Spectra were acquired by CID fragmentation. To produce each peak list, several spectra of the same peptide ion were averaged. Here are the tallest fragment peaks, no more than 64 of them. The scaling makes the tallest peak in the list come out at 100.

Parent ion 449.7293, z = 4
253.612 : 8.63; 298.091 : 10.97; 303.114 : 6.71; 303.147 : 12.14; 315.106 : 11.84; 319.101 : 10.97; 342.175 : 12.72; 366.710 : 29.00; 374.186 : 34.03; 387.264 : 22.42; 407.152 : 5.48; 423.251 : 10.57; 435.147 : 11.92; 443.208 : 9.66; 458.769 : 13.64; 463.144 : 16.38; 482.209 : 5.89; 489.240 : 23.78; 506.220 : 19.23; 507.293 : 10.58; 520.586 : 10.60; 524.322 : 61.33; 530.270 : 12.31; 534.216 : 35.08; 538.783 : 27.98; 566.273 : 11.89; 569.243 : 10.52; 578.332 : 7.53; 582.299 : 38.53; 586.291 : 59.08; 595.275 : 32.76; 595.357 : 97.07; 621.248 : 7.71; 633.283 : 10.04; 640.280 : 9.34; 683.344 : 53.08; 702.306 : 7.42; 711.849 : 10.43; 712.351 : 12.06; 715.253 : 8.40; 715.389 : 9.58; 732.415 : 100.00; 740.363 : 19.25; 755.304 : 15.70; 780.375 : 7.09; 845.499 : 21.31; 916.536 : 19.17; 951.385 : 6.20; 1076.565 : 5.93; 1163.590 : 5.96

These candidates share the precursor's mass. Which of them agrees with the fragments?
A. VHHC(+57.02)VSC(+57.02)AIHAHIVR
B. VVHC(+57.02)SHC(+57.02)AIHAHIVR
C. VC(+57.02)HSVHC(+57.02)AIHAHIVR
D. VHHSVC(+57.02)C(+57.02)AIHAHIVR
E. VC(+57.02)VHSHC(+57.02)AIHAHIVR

Answer: A
Matched ions (b and y): 21 for A, 13 for B, 13 for C, 17 for D and 13 for E.

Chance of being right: 0.99
Ion assignments: y6 = 732.415, y5 = 595.357, y4 = 524.322, y10++ = 582.299, b4 = 534.216, b3 = 374.186, y6++ = 366.710, y9++ = 538.783, y3 = 387.264, y7 = 845.499, a4 = 506.220, y8 = 916.536, y8++ = 458.769, y9-NH3++ = 530.270, y12++ 13C = 712.351, int HHC(+57.02) = 435.147, y14+++ = 566.273, int HC(+57.02) = 298.091, int SC(+57.02)A = 319.101, y13+++ = 520.586, y4-NH3 = 507.293, y7++ = 423.251, y12++ = 711.849, b5 = 633.283, y6-NH3 = 715.389, y5-NH3 = 578.332, b6-H2O = 702.306, y13++ = 780.375, b8 = 951.385, y10 = 1163.590, y9 = 1076.565, int C(+57.02)AIH = 482.209